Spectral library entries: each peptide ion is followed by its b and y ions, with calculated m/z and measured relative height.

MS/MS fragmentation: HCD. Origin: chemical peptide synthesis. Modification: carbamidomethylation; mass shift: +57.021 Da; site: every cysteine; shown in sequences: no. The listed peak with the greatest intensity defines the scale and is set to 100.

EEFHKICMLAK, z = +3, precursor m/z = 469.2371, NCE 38
147.11 100 y1
218.15 81 y2
259.09 19 b2
311.66 10 y5^2
331.23 38 y3
406.16 15 b3
432.25 6 y7^2
462.27 23 y4
500.78 32 y8^2
574.31 5 y9^2
622.31 44 y5
671.31 6 b5
735.39 42 y6
784.40 6 b6
863.48 31 y7
1000.54 2 y8

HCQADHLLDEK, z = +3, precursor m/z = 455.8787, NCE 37
147.11 34 y1
213.58 1 b3^2
249.10 1 b4^2
276.16 36 y2
298.10 46 b2
306.61 1 b5^2
375.14 90 b6^2
377.71 2 y6^2
391.18 16 y3
426.16 10 b3
431.68 17 b7^2
488.23 2 b8^2
497.19 11 b4
504.27 16 y4
545.74 10 b9^2
612.22 100 b5
617.35 10 y5
749.28 33 b6
754.41 3 y6
862.36 2 b7
869.44 1 y7
940.47 2 y8

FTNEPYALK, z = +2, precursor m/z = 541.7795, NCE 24
147.11 8 y1
249.12 43 b2
260.20 5 y2
296.18 1 y5^2
331.23 4 y3
363.17 5 b3
417.72 5 y7^2
468.25 11 y8^2
492.21 11 b4
494.30 1 y4
591.35 44 y5
720.39 17 y6
752.33 1 b6
823.36 2 b7
834.44 100 y7
935.48 26 y8

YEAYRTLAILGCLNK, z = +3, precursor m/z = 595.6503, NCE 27
147.11 7 y1
261.16 10 y2
267.64 1 y4^2
293.11 37 b2
296.15 1 y5^2
342.16 1 b5^2
352.69 10 y6^2
364.15 4 b3
374.24 5 y3
392.68 3 b6^2
409.23 3 y7^2
444.75 1 y8^2
449.23 5 b7^2
484.75 12 b8^2
534.27 8 y4
541.29 5 b9^2
591.29 74 y5
597.83 1 b10^2
626.34 1 b11^2
629.87 2 y11^2
683.31 2 b5
704.38 55 y6
711.40 13 y12^2
746.92 100 y13^2
784.36 4 b6
811.44 30 y14^2
817.46 13 y7
888.50 11 y8
897.45 6 b7
968.48 38 b8
1081.57 24 b9
1194.65 1 b10
1251.67 1 b11

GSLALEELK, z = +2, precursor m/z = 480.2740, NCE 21
145.06 10 b2
147.11 22 y1
258.14 20 b3
260.20 8 y2
329.18 24 b4
389.24 6 y3
408.25 57 y7^2
442.27 8 b5
451.76 6 y8^2
518.28 30 y4
631.37 67 y5
702.40 100 y6
815.49 20 y7

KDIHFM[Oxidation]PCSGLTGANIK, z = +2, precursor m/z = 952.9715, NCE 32
147.11 22 y1
244.13 8 b2
260.20 20 y2
357.21 24 b3
374.24 24 y3
445.28 8 y4
494.27 51 b4
502.30 26 y5
559.29 4 y11^2
595.26 4 b10^2
603.35 23 y6
641.34 44 b5
651.80 6 b11^2
702.33 5 b12^2
716.43 4 y7
730.84 10 b13^2
766.36 17 b14^2
773.45 8 y8
774.87 23 y14^2
788.38 29 b6
823.38 22 b15^2
831.41 25 y15^2
860.48 9 y9
879.92 10 b16^2
888.92 6 y16^2
1020.51 5 y10
1045.46 4 b8
1117.57 100 y11
1132.49 2 b9
1189.51 3 b10
1264.60 21 y12
1302.60 8 b11
1403.64 4 b12
1411.67 17 y13
1531.70 6 b14
1548.73 4 y14
1645.75 6 b15

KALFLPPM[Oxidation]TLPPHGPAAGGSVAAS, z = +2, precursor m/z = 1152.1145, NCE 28
313.22 8 b3
460.29 17 b4
573.38 100 b5
619.30 3 y8
670.43 7 b6
844.42 9 y11
865.93 29 y19^2
878.48 5 b17^2
922.47 3 y20^2
935.51 4 b19^2
979.02 6 b20^2
981.47 6 y12
1028.56 12 b21^2
1064.07 11 b22^2
1078.53 4 y13
1099.59 17 b23^2
1128.65 19 b10
1175.58 32 y14

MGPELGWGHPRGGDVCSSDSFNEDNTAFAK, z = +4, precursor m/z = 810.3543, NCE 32
147.11 37 y1
189.07 19 b2
218.15 59 y2
286.12 13 b3
365.22 73 y3
415.16 20 b4
436.26 39 y4
483.22 14 b14^3
505.23 9 y9^2
528.25 22 b5
537.30 26 y5
578.77 4 y10^2
585.27 7 b6
598.60 3 b17^3
622.28 4 y11^2
651.35 43 y6
665.95 14 b19^3
694.96 4 b20^3
724.33 28 b14^2
726.31 7 y20^3
766.37 95 y7
771.35 10 b7
773.86 27 b15^2
823.36 3 y23^3
828.37 7 b8
853.88 33 b16^2
895.42 73 y8
897.40 22 b17^2
904.39 18 y25^3
940.91 7 b18^2
965.43 31 b9
998.43 52 b19^2
1009.46 100 y9
1031.43 21 b29^3
1041.94 48 b20^2
1115.48 13 b21^2
1156.53 17 y10
1172.50 8 b22^2
1243.56 14 y11
1294.53 6 b24^2
1358.59 7 y12
1447.65 5 b14

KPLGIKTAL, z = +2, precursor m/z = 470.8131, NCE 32
132.10 25 y1
203.14 29 y2
226.15 24 b2
304.19 7 y3
339.24 17 b3
369.75 8 b7^2
396.26 16 b4
405.27 19 b8^2
406.77 59 y8^2
432.28 40 y4
509.34 61 b5
545.37 7 y5
602.39 52 y6
637.44 33 b6
715.47 42 y7
738.49 10 b7
809.52 10 b8
812.52 100 y8

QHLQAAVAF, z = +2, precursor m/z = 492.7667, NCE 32
166.09 100 y1
237.12 43 y2
266.12 9 b2
289.66 5 b5^2
325.17 7 b6^2
379.21 14 b3
507.27 7 b4
578.30 26 b5
649.34 64 b6
748.41 35 b7
819.45 6 b8

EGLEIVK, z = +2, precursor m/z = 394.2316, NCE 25
147.11 86 y1
187.07 3 b2
246.18 100 y2
300.16 3 b3
301.20 17 y5^2
329.71 3 y6^2
359.27 83 y3
429.20 1 b4
488.31 67 y4
542.28 1 b5
601.39 15 y5
658.41 12 y6

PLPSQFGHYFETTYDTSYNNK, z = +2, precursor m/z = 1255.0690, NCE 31
147.11 9 y1
211.14 35 b2
261.16 45 y2
375.20 74 y3
538.26 18 y4
625.29 32 y5
726.34 82 y6
841.37 38 y7
864.44 17 b8
892.40 11 b15^2
1004.43 12 y8
1027.50 30 b9
1105.48 12 y9
1150.00 100 y19^2
1206.53 39 y10
1206.54 39 y20^2
1335.57 14 y11
1482.64 14 y12